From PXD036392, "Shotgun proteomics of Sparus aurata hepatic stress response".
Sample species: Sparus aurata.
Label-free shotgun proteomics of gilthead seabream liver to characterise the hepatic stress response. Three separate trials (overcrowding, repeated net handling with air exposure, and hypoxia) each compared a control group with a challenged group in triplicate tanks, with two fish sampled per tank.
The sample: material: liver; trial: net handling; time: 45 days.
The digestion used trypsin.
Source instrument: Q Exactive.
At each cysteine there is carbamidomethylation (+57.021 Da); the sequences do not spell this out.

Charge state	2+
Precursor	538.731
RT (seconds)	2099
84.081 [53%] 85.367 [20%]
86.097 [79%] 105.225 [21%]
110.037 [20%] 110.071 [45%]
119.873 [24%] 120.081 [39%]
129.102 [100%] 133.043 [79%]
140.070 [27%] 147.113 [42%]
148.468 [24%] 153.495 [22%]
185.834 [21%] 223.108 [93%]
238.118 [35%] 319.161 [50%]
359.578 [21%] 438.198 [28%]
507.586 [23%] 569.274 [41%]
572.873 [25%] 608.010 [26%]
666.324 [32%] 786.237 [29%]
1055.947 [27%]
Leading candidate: SYCPYCVK
Estimated confidence: strong
Other possibilities: none found
PTMs: only the fixed ones
Calculated monoisotopic mass: 1075.4467 Da
Intensity explained: 42%
Precursor neutral mass: 1075.447 Da
Stretches of unproven order: S1-C3, Y5-V7
Assigned peaks: 147.11 -> y1, 569.27 -> y4, 666.32 -> y5, 129.10 -> y1-H2O, 223.11 -> a2, 84.08 -> imm K-NH3, 133.04 -> imm C(cam)